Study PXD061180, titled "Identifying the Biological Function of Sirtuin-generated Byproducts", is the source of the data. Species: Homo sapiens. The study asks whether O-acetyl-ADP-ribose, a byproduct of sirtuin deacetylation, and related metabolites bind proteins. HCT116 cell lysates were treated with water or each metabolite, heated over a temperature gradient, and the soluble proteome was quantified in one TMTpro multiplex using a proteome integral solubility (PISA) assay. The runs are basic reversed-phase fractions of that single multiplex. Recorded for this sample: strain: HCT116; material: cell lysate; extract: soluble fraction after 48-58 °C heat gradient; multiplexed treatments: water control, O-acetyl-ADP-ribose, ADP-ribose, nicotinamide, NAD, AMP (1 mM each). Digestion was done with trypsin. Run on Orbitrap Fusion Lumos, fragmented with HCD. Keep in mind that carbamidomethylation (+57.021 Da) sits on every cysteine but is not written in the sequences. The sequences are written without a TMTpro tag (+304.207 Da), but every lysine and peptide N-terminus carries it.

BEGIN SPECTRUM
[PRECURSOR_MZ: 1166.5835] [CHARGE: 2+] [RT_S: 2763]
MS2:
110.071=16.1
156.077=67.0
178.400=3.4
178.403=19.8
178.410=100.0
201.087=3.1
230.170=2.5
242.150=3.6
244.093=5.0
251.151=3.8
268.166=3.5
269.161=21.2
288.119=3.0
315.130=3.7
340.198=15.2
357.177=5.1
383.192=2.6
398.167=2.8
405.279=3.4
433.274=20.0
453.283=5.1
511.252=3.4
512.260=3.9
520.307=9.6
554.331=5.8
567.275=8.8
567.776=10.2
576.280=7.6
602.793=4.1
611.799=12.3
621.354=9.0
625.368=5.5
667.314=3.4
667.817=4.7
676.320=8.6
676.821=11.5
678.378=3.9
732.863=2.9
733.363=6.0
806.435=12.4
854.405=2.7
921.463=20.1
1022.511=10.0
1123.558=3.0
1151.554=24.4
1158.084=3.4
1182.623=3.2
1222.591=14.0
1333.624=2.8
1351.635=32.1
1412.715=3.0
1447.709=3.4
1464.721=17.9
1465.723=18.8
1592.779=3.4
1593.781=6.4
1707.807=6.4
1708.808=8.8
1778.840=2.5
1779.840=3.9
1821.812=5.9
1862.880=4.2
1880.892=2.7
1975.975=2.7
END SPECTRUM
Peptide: QSTGQDTEAELQDATLALH
Posterior probability: 0.99
Other possibilities: nothing close
PTMs: only the fixed ones; Formula: C91[13C]7H159N25[15N]2O38; Calculated monoisotopic mass: 2331.1515 Da; Mass error: +0.4 ppm; Intensity explained: 61%; Cleavages seen: 18 of 18; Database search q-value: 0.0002; Order taken from the database: none
What each peak is:
156.08	y1
269.16	y2
340.20	y3
453.28	y4
554.33	y5
625.37	y6
433.27	b1
520.31	b2
621.35	b3
678.38	b4
806.44	b5
921.46	b6
1022.51	b7
1151.55	b8
1222.59	b9
1351.64	b10
1464.72	b11
1592.78	b12
1707.81	b13
1778.84	b14
251.15	y2-H2O
1333.62	b10-H2O
405.28	a1
1123.56	a8
201.09	int EA
242.15	int LQ
244.09	int QD
288.12	int DAT
315.13	int QDA
357.18	int LQD
110.07	immonium H
1465.72	b11 13C
1593.78	b12 13C
1708.81	b13 13C
1779.84	b14 13C